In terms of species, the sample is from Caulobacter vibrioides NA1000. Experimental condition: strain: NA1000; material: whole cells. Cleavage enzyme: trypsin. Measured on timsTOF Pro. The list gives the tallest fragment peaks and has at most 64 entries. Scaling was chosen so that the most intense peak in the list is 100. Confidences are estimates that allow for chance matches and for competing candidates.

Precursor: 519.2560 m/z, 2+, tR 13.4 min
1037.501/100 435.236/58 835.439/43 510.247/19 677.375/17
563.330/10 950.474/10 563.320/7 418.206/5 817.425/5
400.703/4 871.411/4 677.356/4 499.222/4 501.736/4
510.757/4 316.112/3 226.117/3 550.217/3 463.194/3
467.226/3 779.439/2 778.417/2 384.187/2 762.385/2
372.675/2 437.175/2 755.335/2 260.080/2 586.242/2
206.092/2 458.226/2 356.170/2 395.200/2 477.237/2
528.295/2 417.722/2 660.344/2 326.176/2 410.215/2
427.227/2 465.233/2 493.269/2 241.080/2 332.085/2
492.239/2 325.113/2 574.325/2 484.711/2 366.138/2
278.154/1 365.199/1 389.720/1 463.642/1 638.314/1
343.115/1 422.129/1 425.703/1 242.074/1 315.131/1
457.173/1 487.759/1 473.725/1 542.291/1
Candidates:
1. SDGTNKPYR (prob. 0.99)
Mods: none; Elemental formula: C43H68N14O16; Calculated monoisotopic mass: 1036.4938 Da; Mass error: +3.5 ppm; Bonds covered: 6 of 8; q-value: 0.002; Protein's organism: Caulobacter vibrioides; Specificity: one end was not made by the enzyme
Ion assignments: {"1037.501": "p", "435.236": "y3", "835.439": "y7", "510.247": "p-H2O^2", "677.375": "y5", "563.330": "y4", "950.474": "y8", "418.206": "y3-NH3", "817.425": "y7-H2O", "467.226": "y8-NH3^2", "778.417": "y6", "586.242": "b6-NH3", "660.344": "y5-NH3", "389.720": "y6^2", "242.074": "b3-H2O", "457.173": "b5-H2O"}